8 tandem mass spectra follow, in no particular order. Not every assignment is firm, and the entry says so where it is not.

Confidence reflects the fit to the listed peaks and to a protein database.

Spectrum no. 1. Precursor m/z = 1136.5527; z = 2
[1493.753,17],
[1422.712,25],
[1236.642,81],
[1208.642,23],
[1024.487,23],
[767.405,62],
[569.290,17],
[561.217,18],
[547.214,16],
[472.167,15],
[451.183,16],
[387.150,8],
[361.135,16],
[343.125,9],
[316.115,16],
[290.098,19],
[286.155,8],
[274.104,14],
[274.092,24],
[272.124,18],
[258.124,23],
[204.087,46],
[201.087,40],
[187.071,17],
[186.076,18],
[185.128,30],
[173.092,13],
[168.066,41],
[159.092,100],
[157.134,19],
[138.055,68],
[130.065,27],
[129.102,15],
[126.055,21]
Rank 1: LAVTTHGSPC[Carbamidomethyl]LVWASSDAEALS (strong)
Peak labels: 157.13: a2, 159.09: immonium W, 173.09: int(AE-28), 185.13: b2, 187.07: int(DA), 201.09: int(AE), 258.12: int(WA), 272.12: int(AEA), 274.10: int(SDA), 286.16: int(VW), 290.10: int(SSD), 316.12: int(DAE), 361.14: int(ASSD), 387.15: int(DAEA), 569.29: b11^2, 767.41: b8, 1024.49: b10, 1208.64: a12, 1236.64: b12, 1422.71: b13, 1493.75: b14

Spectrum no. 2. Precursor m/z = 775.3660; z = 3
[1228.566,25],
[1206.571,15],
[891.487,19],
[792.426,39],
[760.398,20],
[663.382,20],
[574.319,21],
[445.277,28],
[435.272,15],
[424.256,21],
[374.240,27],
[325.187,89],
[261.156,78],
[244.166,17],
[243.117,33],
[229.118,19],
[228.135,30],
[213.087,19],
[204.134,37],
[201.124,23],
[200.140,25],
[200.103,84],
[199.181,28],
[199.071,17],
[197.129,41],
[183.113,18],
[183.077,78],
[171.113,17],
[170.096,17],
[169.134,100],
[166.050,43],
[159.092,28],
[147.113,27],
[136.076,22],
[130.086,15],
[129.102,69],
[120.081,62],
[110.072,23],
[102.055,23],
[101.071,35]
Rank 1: AQPVQVAEGSEPDSFWEALGGK with a sodium ion in place of a proton (+21.982 Da); the site is not settled (weak)
Peak labels: 101.07: immonium Q, 102.06: immonium E, 120.08: immonium F, 129.10: y1-18, 130.09: y1-17, 147.11: y1, 159.09: immonium W, 183.08: b2-17, 200.10: b2, 204.13: y2, 228.14: int(LGG), 261.16: y3, 325.19: int(QPV), 374.24: y4, 424.26: int(PVQV), 445.28: y5, 574.32: y6, 760.40: y7, 1228.57: y11

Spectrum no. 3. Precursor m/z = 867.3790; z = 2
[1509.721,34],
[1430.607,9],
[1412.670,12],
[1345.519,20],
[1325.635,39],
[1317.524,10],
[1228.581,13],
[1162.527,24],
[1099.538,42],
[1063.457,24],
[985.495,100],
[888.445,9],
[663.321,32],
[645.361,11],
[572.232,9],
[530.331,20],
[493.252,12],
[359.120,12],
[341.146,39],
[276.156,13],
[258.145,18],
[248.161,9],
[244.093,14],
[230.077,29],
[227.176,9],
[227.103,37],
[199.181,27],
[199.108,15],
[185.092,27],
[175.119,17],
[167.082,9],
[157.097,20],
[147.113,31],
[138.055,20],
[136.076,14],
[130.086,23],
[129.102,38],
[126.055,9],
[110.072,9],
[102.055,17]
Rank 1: DNENVVGEYSSELEK + a sodium ion in place of a proton (+21.982 Da) (site open) (strong)
Peak labels: 102.06: immonium E, 129.10: y1-18, 130.09: y1-17, 136.08: immonium Y, 147.11: y1, 230.08: b2, 258.15: y2-18, 276.16: y2, 359.12: b3, 572.23: b5, 1063.46: y9, 1162.53: y10, 1317.52: a12, 1345.52: b12

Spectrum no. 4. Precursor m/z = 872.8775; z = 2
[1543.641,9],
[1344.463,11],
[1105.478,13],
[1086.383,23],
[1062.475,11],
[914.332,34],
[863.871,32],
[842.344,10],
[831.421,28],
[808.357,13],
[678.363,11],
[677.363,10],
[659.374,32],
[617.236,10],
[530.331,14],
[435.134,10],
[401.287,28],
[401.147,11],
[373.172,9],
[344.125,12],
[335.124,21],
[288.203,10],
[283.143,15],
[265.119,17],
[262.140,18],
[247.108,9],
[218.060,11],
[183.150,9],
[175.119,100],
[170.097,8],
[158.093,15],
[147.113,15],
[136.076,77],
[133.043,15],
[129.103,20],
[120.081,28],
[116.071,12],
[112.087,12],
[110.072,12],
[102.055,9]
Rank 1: EYC[Carbamidomethyl]GIPGDGDEELLR and a sodium ion in place of a proton (+21.982 Da), position not fixed by the fragments (strong)
Peak labels: 102.06: a1, 112.09: immonium R-17, 133.04: immonium C(cam), 136.08: immonium Y, 158.09: y1-17, 175.12: y1, 218.06: int(C[Carbamidomethyl]G), 265.12: a2, 288.20: y2, 401.29: y3, 435.13: b3-18, 530.33: y4, 659.37: y5, 808.36: y14^2, 831.42: y7, 863.87: parent-18^2, 914.33: b8, 1086.38: b10, 1105.48: y10-17, 1344.46: b12

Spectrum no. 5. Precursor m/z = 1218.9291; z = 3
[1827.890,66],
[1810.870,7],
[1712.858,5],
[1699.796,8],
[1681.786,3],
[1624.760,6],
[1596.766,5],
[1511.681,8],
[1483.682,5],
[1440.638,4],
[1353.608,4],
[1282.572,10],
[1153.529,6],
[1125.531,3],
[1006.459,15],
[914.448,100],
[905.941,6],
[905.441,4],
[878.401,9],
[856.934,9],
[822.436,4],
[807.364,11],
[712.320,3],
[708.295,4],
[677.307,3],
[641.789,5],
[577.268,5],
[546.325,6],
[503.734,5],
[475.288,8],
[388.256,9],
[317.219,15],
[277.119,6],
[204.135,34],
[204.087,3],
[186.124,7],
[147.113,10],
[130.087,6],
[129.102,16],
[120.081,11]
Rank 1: ALEAEPDNPEFNIGYAITVYRLD[Carbamidomethyl]DSDREGSIK (very weak)
Peak labels: 120.08: immonium F, 129.10: y1-18, 130.09: y1-17, 147.11: y1, 503.73: y9^2, 905.94: y15^2, 1006.46: y9, 1440.64: b13, 1483.68: b26^2, 1810.87: y15

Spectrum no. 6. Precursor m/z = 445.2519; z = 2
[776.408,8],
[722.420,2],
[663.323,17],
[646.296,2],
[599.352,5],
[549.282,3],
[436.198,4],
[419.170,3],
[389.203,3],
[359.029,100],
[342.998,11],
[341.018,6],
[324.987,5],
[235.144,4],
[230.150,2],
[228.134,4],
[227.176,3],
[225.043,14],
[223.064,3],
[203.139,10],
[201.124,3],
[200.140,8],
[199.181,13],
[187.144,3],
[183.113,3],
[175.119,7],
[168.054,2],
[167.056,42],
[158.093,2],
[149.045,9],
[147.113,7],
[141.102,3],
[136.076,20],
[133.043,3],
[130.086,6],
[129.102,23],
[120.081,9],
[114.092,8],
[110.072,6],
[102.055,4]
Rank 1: ILNLC[Carbamidomethyl]TR (very strong)
Peak labels: 133.04: immonium C(cam), 158.09: y1-17, 175.12: y1, 199.18: a2, 227.18: b2, 419.17: y3-17, 436.20: y3, 549.28: y4, 646.30: y5-17, 663.32: y5, 776.41: y6

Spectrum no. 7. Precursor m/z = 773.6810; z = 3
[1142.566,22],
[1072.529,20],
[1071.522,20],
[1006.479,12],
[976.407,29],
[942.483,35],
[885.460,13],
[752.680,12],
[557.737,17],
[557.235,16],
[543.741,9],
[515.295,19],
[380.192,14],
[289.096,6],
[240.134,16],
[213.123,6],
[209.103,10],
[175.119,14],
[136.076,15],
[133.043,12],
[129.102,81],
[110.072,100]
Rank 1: KEDSC[Carbamidomethyl]QLDHAEGPC[Carbamidomethyl]LGM[Oxidation]ISR (weak)
Peak labels: 110.07: immonium H, 133.04: immonium C(cam), 175.12: y1, 240.13: b2-18, 515.30: y5-64, 557.24: b9^2, 557.74: b9^2 isotope, 885.46: y8-64, 942.48: y9-64, 976.41: b8, 1006.48: y9, 1071.52: y10-64, 1072.53: y10-64 isotope, 1142.57: y11-64

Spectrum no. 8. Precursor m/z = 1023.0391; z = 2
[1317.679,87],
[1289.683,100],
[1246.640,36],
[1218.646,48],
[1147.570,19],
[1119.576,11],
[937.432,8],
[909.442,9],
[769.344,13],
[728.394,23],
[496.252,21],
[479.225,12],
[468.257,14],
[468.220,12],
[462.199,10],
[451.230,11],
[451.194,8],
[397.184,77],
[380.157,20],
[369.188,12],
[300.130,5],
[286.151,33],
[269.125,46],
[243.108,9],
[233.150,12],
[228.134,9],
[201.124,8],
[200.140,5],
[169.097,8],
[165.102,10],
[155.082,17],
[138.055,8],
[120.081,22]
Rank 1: FC[Carbamidomethyl]GTFRPAPLVAPGNQVTL (strong)
Peak labels: 120.08: immonium F, 233.15: y2, 269.13: int(PGN), 300.13: int(GNQ), 397.18: int(PGNQ), 496.25: int(PGNQV), 728.39: y7, 769.34: b6, 909.44: a8, 937.43: b8, 1119.58: a10, 1147.57: b10, 1218.65: a11, 1246.64: b11, 1289.68: a12, 1317.68: b12

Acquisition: The sample was prepared from Equus caballus. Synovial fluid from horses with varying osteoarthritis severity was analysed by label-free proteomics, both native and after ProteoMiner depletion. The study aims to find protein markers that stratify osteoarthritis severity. The sample was digested using trypsin. Run on Q Exactive.